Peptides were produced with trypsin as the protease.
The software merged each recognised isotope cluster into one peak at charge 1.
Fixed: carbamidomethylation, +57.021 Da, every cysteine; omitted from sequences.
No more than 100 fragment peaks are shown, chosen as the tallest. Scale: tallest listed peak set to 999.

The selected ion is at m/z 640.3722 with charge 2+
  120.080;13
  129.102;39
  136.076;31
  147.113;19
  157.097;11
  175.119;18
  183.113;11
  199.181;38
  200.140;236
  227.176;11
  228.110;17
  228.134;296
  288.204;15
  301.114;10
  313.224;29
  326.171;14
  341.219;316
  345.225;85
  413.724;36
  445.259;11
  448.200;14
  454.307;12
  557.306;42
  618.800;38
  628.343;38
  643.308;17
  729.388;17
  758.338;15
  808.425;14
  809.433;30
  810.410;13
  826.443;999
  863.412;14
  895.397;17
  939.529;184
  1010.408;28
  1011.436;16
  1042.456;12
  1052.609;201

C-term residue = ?
Arginine, symbol R.

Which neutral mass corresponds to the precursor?
The value is 1278.730 Da, the product of (m/z − 1.00728) and 2.

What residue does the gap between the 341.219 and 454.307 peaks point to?
Observed difference: 113.088. Matching residue: leucine or isoleucine (L/I). Residue mass: 113.084.

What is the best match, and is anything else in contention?
NILLPTAPDIGR 0.99

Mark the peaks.
- 826.443: y8
- 341.219: b3
- 228.134: b2
- 200.140: a2
- 1052.609: y10
- 939.529: y9
- 345.225: y3
- 557.306: y5
- 199.181: internal-IL-CO
- 628.343: y6
- 413.724: y8 2+
- 313.224: a3
- 175.119: y1
- 729.388: y7
- 808.425: y8-H2O
- 326.171: internal-PDI
- 454.307: b4
- 227.176: internal-IL

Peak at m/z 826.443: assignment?
The signal at m/z 826.443 is annotated y8: the last 8 residues (PTAPDIGR), charge 1+.

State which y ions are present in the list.
y1, y3, y5, y6, y7, y8, y9 and y10.

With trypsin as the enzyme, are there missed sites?
None present.

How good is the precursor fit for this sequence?
The mass error is +0.2 ppm, as the calculated m/z is 640.3721.